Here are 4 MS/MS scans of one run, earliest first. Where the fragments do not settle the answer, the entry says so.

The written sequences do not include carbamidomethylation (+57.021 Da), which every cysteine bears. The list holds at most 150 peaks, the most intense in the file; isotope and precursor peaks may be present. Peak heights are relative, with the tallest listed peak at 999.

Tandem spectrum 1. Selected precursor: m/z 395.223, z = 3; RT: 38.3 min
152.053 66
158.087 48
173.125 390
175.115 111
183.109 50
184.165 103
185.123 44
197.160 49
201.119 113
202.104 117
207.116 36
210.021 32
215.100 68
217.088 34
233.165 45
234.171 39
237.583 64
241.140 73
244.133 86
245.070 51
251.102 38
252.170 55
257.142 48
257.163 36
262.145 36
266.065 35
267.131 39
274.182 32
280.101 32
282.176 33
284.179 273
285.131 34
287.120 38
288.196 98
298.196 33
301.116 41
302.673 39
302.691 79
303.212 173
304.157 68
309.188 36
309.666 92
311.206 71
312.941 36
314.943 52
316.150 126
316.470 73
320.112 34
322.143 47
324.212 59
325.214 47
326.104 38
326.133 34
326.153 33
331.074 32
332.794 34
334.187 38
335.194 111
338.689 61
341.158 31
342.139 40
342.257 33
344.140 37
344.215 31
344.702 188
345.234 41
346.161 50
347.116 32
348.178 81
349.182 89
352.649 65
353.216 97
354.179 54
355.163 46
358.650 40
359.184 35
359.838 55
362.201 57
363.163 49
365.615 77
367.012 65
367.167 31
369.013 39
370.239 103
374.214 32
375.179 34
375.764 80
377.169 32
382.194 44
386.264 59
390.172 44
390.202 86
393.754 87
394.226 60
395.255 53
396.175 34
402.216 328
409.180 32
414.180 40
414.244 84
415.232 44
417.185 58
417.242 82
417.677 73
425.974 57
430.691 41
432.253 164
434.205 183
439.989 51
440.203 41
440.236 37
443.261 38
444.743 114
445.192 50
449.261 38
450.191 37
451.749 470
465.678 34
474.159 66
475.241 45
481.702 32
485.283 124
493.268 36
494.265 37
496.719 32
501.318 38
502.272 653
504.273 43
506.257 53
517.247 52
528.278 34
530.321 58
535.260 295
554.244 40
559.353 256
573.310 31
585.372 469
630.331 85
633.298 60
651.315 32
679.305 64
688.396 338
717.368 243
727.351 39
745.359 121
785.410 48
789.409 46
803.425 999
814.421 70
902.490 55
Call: KLGAPS[Dehydrated]ITCVR
Probability: 0.30
Matched peaks:
mz,ion
274.182,y2 +VR
535.260,y4 +TC
717.368,y6 +S[Dehydrated]I
359.184,y6(2+)
814.421,y7 +P
528.278,y10(2+) +LGA
370.239,b4
257.163,y2-NH3
417.185,y3-NH3
517.247,y4-H2O
630.331,y5-H2O
282.176,b3-NH3
353.216,b4-NH3

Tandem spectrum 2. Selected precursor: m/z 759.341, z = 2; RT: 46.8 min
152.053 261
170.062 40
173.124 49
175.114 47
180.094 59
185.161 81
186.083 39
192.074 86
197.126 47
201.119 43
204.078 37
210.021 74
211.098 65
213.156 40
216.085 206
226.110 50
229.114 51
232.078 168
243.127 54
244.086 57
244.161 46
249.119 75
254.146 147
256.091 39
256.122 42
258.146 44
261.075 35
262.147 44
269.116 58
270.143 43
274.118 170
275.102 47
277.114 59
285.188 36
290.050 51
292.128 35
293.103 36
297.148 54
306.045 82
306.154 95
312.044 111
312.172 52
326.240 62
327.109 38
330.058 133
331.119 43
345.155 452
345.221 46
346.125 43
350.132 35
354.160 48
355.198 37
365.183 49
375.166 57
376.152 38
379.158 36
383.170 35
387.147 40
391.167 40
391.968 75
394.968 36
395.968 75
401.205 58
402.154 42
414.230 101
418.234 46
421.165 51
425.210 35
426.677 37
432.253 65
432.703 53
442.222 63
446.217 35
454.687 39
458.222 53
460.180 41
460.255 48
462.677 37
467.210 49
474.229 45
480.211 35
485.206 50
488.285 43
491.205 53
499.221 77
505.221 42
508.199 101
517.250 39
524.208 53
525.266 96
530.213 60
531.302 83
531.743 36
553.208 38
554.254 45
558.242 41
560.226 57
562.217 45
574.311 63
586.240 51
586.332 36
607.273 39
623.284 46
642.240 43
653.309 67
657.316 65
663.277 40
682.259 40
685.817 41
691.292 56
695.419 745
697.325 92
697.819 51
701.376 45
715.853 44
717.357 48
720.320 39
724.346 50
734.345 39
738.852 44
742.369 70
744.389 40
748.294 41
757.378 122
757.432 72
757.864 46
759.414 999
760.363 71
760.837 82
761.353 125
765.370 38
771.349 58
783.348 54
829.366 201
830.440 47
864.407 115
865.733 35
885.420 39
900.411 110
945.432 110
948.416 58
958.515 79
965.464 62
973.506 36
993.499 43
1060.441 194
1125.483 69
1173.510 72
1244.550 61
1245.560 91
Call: LCALCAGDDQGLD[Dehydrated]K
Probability: 0.85
Matched peaks:
mz,ion
414.230,y4
657.316,y6 +DQ
829.366,y8 +GD
900.411,y9 +A
1060.441,y10 +C
1173.510,y11 +L
1244.550,y12 +A
274.118,b2 +LC
345.155,b3 +A
525.266,y5-NH3
1245.560,y12+i

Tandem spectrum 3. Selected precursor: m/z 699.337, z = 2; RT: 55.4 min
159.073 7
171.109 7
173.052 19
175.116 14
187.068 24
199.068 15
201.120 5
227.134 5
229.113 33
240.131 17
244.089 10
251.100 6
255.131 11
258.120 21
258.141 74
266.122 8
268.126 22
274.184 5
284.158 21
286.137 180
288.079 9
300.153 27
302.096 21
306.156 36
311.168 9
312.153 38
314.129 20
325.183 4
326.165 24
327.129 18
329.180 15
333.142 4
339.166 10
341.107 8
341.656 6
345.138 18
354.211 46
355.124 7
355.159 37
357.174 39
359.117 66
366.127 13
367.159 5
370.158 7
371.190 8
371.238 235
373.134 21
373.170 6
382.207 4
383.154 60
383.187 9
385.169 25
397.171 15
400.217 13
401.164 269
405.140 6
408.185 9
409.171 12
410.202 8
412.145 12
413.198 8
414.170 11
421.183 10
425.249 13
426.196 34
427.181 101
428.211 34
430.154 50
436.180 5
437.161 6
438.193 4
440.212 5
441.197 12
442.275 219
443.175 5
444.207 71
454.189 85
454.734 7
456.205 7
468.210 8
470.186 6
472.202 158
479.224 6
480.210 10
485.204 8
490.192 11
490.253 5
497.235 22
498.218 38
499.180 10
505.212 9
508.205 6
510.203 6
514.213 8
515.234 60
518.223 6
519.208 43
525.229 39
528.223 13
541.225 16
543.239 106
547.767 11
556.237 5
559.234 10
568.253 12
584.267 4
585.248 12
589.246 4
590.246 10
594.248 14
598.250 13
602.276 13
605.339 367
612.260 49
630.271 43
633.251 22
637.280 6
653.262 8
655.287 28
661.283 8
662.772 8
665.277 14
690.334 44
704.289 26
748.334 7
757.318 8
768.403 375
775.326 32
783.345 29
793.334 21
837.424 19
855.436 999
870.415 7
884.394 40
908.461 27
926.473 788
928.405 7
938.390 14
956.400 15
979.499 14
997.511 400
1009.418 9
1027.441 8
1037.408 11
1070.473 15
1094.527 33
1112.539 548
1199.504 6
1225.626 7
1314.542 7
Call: no reliable match

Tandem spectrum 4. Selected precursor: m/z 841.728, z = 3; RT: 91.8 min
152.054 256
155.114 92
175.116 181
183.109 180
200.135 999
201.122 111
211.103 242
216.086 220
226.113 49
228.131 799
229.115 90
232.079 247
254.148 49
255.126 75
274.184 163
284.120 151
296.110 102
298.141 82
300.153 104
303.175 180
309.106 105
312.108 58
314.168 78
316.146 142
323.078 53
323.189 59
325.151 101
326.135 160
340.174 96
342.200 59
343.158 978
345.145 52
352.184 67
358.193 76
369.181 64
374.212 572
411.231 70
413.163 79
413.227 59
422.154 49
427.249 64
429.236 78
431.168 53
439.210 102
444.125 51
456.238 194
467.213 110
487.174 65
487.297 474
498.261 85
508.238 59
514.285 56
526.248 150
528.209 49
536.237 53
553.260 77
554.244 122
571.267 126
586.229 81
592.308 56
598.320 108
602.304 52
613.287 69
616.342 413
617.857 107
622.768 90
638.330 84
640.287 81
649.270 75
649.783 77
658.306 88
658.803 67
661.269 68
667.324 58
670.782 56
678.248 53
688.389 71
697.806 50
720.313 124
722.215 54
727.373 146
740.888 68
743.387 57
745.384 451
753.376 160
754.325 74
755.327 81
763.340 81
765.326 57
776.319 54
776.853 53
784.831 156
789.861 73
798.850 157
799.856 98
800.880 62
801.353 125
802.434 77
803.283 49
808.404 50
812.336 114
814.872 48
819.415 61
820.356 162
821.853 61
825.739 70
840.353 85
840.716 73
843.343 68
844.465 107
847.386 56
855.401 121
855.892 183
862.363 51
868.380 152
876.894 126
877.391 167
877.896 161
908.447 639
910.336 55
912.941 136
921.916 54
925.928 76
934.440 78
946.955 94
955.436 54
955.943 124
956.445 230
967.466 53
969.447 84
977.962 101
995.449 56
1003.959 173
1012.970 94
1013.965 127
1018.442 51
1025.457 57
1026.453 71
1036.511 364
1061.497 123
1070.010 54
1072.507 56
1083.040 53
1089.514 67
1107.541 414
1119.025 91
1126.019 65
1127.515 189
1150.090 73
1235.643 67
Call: CIKPDLSLRDENQFVAEHSDK, carrying a sodium ion in place of a proton (+21.982 Da) at an undetermined site
Probability: 0.30
Matched peaks:
mz,ion
284.120,y2 +D[Cation:Na]K
798.850,y13(2+)
855.401,y14(2+) +L
955.436,y16(2+) +LS
1012.970,y17(2+) +D
1061.497,y18(2+) +P
727.373,b6
908.447,b15(2+)
789.861,y13-H2O(2+)
946.955,y16-NH3(2+)
1003.959,y17-H2O(2+)

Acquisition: Proteolysis was carried out with trypsin. The data come from impact II.